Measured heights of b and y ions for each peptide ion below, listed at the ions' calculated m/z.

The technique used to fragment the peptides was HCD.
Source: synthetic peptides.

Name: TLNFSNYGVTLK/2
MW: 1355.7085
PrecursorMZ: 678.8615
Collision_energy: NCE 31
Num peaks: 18
147.113 13 y1
215.139 69 b2
260.197 9 y2
329.182 35 b3
361.245 42 y3
460.313 9 y4
476.250 7 b4
514.774 3 y9²⁺
517.334 30 y5
563.282 5 b5
680.398 23 y6
794.441 29 y7
840.389 1 b7
881.473 98 y8
996.479 2 b9
1028.541 53 y9
1142.584 100 y10
1255.668 1 y11

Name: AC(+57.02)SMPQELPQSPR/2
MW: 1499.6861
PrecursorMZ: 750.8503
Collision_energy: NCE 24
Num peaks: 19
232.075 12 b2
272.172 6 y2
319.107 27 b3
359.204 5 y3
450.148 8 b4
526.280 42 y9²⁺
584.315 56 y5
591.800 8 y10²⁺
635.316 2 y11²⁺
675.259 1 b6
697.399 11 y6
715.332 2 y12²⁺
804.302 4 b7
826.442 7 y7
917.386 14 b8
954.500 4 y8
1051.553 100 y9
1182.594 4 y10
1269.626 12 y11

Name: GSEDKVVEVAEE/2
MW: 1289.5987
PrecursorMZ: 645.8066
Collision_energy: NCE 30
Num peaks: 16
145.061 4 b2
148.060 100 y1
277.103 32 y2
348.140 24 y3
389.130 4 b4
422.706 11 b8²⁺
447.209 8 y4
472.240 15 b9²⁺
517.225 11 b5
616.294 32 b6
617.296 9 y11²⁺
715.362 29 b7
844.405 67 b8
943.473 53 b9
1014.510 35 b10
1143.553 9 b11

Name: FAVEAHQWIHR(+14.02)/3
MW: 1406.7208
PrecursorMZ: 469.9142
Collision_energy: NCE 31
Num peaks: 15
189.135 46 y1
219.113 44 b2
326.194 29 y2
377.211 3 y5²⁺
439.278 26 y3
445.741 66 y6²⁺
481.259 47 y7²⁺
545.781 39 y8²⁺
595.315 100 y9²⁺
625.357 68 y4
630.833 94 y10²⁺
753.415 80 y5
890.474 18 y6
961.511 13 y7
1090.554 6 y8

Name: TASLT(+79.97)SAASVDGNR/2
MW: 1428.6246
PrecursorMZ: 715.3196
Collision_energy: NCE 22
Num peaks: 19
173.092 12 b2
175.119 5 y1
260.124 13 b3
346.183 24 y3
373.208 10 b4
461.210 53 y4
560.279 24 y5
585.761 7 y11²⁺
629.277 62 y12²⁺
647.311 72 y6
712.291 21 b7
718.348 100 y7
783.328 11 b8
789.385 46 y8
876.417 32 y9
1057.431 33 y10
1084.456 9 b11
1170.515 8 y11
1257.547 14 y12

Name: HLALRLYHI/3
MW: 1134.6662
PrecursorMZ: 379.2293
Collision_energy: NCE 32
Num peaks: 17
132.102 56 y1
251.150 100 b2
269.161 32 y2
296.190 72 b5²⁺
322.187 21 b3
352.732 43 b6²⁺
434.264 58 b7²⁺
435.271 14 b4
443.269 22 y7²⁺
499.811 8 y8²⁺
502.793 7 b8²⁺
591.373 17 b5
701.409 4 y5
704.457 29 b6
814.493 10 y6
867.520 56 b7
885.531 16 y7

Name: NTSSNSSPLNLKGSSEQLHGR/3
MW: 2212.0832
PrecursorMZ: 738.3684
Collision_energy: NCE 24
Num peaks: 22
216.098 45 b2
232.140 2 y2
303.130 3 b3
369.199 2 y3
390.162 2 b4
549.786 2 y10²⁺
591.237 3 b6
606.328 2 y11²⁺
663.350 5 y12²⁺
694.344 5 b14²⁺
719.892 2 y13²⁺
739.385 47 y6
768.418 27 y14²⁺
811.934 21 y15²⁺
826.417 2 y7
855.450 26 y16²⁺
912.472 32 y17²⁺
955.988 45 y18²⁺
970.470 6 y9
991.482 8 b19²⁺
999.504 100 y19²⁺
1050.027 3 y20²⁺

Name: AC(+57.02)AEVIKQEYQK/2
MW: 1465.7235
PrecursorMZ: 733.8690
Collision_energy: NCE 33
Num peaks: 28
147.113 29 y1
232.075 100 b2
275.171 17 y2
303.112 47 b3
412.219 3 y6²⁺
432.155 56 b4
438.235 25 y3
468.761 3 y7²⁺
515.255 4 b9²⁺
518.295 5 y8²⁺
531.223 38 b5
567.277 19 y4
582.817 11 y9²⁺
596.787 1 b10²⁺
618.335 29 y10²⁺
644.307 14 b6
695.336 34 y5
698.350 29 y11²⁺
772.402 2 b7
823.431 61 y6
900.461 8 b8
936.515 59 y7
1029.503 15 b9
1035.583 34 y8
1164.626 24 y9
1192.567 7 b10
1235.663 39 y10
1320.625 4 b11

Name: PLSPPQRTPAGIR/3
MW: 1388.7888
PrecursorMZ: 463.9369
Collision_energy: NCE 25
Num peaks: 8
175.119 1 y1
211.144 12 b2
298.176 6 b3
498.291 4 y9²⁺
513.314 1 y5
546.817 30 y10²⁺
590.333 100 y11²⁺
646.875 30 y12²⁺